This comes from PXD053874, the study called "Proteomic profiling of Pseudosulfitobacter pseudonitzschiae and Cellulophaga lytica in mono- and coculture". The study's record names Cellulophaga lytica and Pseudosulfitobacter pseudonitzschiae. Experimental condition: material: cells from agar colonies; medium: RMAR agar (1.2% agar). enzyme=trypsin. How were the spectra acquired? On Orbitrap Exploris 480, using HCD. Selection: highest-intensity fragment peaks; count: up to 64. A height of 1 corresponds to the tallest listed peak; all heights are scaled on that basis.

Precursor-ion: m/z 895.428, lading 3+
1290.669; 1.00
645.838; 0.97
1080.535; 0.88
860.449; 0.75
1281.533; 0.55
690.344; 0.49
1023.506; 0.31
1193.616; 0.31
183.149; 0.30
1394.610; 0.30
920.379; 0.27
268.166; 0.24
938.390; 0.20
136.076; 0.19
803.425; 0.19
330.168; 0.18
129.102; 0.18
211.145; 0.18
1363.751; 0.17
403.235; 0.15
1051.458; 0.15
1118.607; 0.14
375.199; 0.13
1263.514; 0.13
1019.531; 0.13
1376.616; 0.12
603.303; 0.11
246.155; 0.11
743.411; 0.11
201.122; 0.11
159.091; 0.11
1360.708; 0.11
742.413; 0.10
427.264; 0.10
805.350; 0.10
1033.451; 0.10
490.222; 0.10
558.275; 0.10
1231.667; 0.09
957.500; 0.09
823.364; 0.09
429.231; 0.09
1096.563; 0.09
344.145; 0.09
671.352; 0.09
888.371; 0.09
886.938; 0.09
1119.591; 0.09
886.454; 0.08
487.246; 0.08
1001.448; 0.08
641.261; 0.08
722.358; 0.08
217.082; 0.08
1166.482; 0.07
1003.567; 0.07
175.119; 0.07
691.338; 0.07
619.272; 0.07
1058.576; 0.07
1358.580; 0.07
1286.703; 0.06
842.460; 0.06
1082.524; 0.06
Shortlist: {"ETYKDWDIDDIPLGYGLSIDEAR": "99%"}
Modified residues: none
Elemental formula: C120H178N28O42
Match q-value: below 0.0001
Protein match: Alkyl hydroperoxide reductase/ Thiol specific antioxidant/ Mal allergen (Celly_2836, F0RBK3)
Measured neutral mass: 2683.262 Da
Peak labels: 136.076 (immonium Y), 159.091 (immonium W), 175.119 (y_1), 183.149 (IP-CO internal), 201.122 (LS internal), 211.145 (IP internal), 246.155 (y_2), 268.166 (PLG internal), 344.145 (DID internal), 375.199 (y_3), 490.222 (y_4), 603.303 (y_5), 619.272 (b_5-H2O), 641.261 (b_10^2+), 645.838 (y_12^2+), 690.344 (y_6), 803.425 (y_7), 805.350 (b_6-H2O), 823.364 (b_6), 860.449 (y_8), 920.379 (b_7-H2O), 938.390 (b_7), 1023.506 (y_9), 1033.451 (b_8-H2O), 1051.458 (b_8), 1080.535 (y_10), 1166.482 (b_9), 1193.616 (y_11), 1263.514 (b_10-H2O), 1281.533 (b_10), 1290.669 (y_12), 1376.616 (b_11-H2O), 1394.610 (b_11)
Looks chimeric with: SELVEIVDSLENKVSK [z=2] - 217.082 (b_2), 330.168 (b_3), 429.231 (b_4), 558.275 (b_5), 1019.531 (y_9), 1118.607 (y_10)